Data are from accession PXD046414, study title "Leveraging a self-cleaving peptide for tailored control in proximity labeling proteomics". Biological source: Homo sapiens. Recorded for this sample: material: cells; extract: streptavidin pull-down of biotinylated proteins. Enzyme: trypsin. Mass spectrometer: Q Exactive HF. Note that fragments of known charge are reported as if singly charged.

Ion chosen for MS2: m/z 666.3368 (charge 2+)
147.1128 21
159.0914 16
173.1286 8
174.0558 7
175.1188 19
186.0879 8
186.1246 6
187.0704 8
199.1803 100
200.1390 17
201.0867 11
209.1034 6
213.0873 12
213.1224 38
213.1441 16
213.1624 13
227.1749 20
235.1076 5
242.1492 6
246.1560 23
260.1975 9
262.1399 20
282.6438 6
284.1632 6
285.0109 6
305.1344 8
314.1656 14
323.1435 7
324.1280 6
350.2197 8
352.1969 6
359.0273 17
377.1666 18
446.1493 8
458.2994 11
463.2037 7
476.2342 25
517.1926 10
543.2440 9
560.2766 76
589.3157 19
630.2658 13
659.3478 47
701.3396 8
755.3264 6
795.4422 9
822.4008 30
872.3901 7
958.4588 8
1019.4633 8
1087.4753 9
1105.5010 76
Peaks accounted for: y1 at 147.1128, y2 at 262.1399, y3 at 377.1666, y4 at 476.2342, y5 at 589.3157, y10 at 1105.5010, b2 at 227.1749, a2 at 199.1803, internal SDNE at 446.1493
Suggested sequence: LISDNEALVDDK
Match confidence: 99%
Calculated monoisotopic mass: 1330.6616 Da
Precursor error: -1.9 ppm
Share of listed intensity explained: 35%
Bonds covered: 6 of 11
Species: Homo sapiens
Measured neutral mass: 1330.659 Da
Residues the ladder does not order: S3-A7